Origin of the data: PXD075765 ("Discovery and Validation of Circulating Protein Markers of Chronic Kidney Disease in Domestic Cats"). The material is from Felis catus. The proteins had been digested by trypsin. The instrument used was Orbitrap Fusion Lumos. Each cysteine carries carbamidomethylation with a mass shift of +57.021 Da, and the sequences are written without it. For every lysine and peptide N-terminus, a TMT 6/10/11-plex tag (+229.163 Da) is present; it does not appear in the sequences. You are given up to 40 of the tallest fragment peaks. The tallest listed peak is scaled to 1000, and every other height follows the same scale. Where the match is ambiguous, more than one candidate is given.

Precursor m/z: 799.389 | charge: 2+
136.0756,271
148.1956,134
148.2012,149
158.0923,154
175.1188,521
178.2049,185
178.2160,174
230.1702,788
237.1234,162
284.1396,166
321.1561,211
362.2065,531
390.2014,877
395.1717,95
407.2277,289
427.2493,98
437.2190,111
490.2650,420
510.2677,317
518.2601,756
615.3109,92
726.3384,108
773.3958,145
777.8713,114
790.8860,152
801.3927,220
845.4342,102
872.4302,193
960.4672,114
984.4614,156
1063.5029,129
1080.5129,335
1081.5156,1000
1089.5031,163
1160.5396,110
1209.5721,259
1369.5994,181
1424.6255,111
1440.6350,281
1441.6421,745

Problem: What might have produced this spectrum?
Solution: CQPWASEATYR
Confidence: firm, 99%

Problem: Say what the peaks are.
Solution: imm. Y (136.0756) | y1-NH3 (158.0923) | y1 (175.1188) | whole tag (230.1702) | int PW (284.1396) | y2-NH3 (321.1561) | a1 (362.2065) | b1 (390.2014) | a2 (490.2650) | y4 (510.2677) | b2 (518.2601) | b3 (615.3109) | y6 (726.3384) | a4 (773.3958) | b4 (801.3927) | b5 (872.4302) | y9 (1080.5129)

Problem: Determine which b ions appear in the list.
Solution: b1, b2, b3, b4 and b5.